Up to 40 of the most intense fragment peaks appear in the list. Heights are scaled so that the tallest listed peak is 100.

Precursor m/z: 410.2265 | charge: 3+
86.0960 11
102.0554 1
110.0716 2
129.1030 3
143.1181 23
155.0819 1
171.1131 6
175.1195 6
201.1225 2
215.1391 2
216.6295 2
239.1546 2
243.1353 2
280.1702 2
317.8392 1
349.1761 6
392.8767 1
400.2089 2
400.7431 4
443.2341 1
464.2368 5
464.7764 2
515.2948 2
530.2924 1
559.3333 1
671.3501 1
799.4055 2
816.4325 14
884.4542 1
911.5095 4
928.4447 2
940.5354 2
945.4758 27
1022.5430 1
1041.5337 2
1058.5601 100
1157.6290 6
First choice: AVIEQEVRER [99%]
PTMs: none; Molecular formula: C51H89N17O18; Calculated mass: 1227.6571 Da; Precursor mass error: +0.4 ppm; Cleavages seen: 6 of 9; Taxon: Homo sapiens; Neutral mass: 1227.658 Da
Peak identities: y1 (175.1195); y4 (559.3333); y4++ (280.1702); y6 (816.4325); y7 (945.4758); y8 (1058.5601); y9 (1157.6290); b2 (171.1131); y3-NH3 (443.2341); y5-NH3 (671.3501); y6-NH3 (799.4055); y6-NH3++ (400.2089); y7-NH3 (928.4447); y7-H2O++ (464.2368); y8-NH3 (1041.5337); a2 (143.1181); internal IE-CO (215.1391); internal IE (243.1353); imm L/I (86.0960); imm E (102.0554)

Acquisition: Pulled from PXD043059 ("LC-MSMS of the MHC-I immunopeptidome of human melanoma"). Sample from Homo sapiens. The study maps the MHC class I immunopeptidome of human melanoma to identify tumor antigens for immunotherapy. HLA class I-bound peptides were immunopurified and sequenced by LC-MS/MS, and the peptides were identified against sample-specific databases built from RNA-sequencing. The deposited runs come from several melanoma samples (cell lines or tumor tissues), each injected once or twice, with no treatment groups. The sample: extract: MHC class I immunoprecipitated peptides. The workflow contained no protease digestion step. Mass spectrometer: orbitrap.